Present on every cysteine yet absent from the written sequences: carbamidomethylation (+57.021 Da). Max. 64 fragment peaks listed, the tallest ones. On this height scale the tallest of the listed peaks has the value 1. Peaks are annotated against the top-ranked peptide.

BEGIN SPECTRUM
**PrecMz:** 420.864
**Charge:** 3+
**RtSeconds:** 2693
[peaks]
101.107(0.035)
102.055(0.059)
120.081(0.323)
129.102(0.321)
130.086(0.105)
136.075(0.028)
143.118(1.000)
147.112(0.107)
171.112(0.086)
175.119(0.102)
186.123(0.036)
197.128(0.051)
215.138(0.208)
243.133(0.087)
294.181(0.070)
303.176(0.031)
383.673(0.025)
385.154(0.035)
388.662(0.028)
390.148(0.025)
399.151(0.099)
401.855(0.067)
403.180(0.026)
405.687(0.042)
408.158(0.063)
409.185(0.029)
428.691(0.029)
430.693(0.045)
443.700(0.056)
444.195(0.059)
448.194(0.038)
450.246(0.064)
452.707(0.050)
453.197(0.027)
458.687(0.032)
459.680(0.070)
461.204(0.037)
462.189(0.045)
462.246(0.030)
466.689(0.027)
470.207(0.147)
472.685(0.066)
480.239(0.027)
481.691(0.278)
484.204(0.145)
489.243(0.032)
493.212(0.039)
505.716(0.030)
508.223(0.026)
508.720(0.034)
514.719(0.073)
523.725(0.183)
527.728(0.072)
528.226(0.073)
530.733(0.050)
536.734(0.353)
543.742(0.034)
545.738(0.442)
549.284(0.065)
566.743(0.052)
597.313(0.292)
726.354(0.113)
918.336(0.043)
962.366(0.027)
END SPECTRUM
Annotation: -
Best match: no reliable match
Observed mass: 1259.570 Da

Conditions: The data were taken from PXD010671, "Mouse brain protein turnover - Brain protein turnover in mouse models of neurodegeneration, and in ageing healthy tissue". Species sampled: Mus musculus. Experimental condition: medium: heavy lysine (13C6-lysine) diet. Proteolysis: trypsin. MS/MS on Q Exactive, fragmentation by HCD.